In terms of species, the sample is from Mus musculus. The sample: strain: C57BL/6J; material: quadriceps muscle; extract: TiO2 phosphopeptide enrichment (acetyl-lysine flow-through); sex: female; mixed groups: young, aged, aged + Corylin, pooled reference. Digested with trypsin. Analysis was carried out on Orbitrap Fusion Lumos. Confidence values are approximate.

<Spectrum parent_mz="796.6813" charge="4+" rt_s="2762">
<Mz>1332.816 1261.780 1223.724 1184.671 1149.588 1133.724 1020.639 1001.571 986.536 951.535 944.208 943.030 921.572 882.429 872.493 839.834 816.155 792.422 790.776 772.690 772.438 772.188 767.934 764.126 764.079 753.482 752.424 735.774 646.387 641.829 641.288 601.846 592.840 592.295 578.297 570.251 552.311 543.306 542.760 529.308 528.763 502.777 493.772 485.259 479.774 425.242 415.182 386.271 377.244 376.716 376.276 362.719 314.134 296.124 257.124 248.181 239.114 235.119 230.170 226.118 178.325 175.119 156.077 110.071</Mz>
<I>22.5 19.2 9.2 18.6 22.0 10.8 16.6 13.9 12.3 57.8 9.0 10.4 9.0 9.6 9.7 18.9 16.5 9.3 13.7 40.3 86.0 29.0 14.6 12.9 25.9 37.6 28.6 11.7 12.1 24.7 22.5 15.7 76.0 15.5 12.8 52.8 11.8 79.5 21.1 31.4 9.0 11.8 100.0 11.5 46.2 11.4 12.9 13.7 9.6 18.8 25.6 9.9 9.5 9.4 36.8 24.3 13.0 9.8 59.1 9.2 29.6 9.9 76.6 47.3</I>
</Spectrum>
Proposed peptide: (+229.16)-RPAS(+79.97)EPHVVPQAVK(+229.16)PAVIQAPSETH (0.99)
Chemical formula: C133[13C]8H230N37[15N]2O42P
Precursor mass error: -1.5 ppm
Explained intensity: 68%
Bond coverage: 10 of 24
Source protein: Titin (Ttn, A2ASS6)
Taxon: Mus musculus
Peaks accounted for:
156.077 y1
257.124 y2
570.251 y5
641.288 y6
882.429 y8
1149.588 y11
951.535 y16^2
386.271 b1
542.760 b7^2
592.295 b8^2
641.829 b9^2
239.114 y2-H2O
943.030 y16-NH3^2
752.424 b5-H3PO4
376.716 b5-H3PO4^2
425.242 b6-H3PO4^2
986.536 b7-H3PO4
493.772 b7-H3PO4^2
543.306 b8-H3PO4^2
1184.671 b9-H3PO4
592.840 b9-H3PO4^2
772.188 precursor-H3PO4^4
792.422 precursor-NH3^4
226.118 int PQ
235.119 int PH
296.124 int PSE-H2O
314.134 int PSE
415.182 int PSET
753.482 int PQAVK(+229.16)
110.071 immonium H
230.170 intact tag
772.438 precursor-H3PO4^4+i
772.690 precursor-H3PO4^4+2i